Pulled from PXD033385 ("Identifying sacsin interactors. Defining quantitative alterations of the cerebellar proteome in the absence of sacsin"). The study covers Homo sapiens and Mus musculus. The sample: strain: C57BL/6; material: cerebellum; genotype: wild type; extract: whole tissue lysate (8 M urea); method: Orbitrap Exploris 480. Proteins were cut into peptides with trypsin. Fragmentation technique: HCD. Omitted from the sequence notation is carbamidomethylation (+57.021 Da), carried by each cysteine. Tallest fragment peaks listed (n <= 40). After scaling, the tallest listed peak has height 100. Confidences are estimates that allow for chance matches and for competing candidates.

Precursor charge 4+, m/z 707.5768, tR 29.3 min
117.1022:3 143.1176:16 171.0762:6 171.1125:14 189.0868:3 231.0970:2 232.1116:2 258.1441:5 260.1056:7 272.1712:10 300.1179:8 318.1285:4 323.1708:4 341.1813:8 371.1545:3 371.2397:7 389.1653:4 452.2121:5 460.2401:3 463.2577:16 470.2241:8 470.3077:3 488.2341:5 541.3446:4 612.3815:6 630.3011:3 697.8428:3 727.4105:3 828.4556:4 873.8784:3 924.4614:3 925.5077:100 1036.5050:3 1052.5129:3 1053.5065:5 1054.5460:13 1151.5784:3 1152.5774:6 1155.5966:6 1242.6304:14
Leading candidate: ILHVNGFNGEGGEEDPQAARSNSDGEK, probability 0.60
Neutral mass: 2826.278 Da
Ion assignments:
117.1022 3 ?
143.1176 16 ?
171.0762 6 ?
171.1125 14 ?
189.0868 3 ?
231.0970 2 ?
232.1116 2 ?
258.1441 5 y2-H2O
260.1056 7 ?
272.1712 10 ?
300.1179 8 ?
318.1285 4 ?
323.1708 4 ?
341.1813 8 ?
371.1545 3 ?
371.2397 7 ?
389.1653 4 ?
452.2121 5 ?
460.2401 3 ?
463.2577 16 ?
470.2241 8 ?
470.3077 3 ?
488.2341 5 ?
541.3446 4 ?
612.3815 6 ?
630.3011 3 y12²⁺
697.8428 3 ?
727.4105 3 ?
828.4556 4 ?
873.8784 3 y17²⁺
924.4614 3 ?
925.5077 100 ?
1036.5050 3 ?
1052.5129 3 ?
1053.5065 5 ?
1054.5460 13 ?
1151.5784 3 ?
1152.5774 6 ?
1155.5966 6 ?
1242.6304 14 ?
Another precursor seems to contribute: AVSTEPTDAAVVPR [z=2] - 171.1125 b2 | 272.1712 y2 | 371.2397 y3 | 470.3077 y4 | 488.2341 b5 | 541.3446 y5 | 612.3815 y6 | 727.4105 y7 | 828.4556 y8 | 925.5077 y9 | 1054.5460 y10 | 1155.5966 y11 | 1242.6304 y12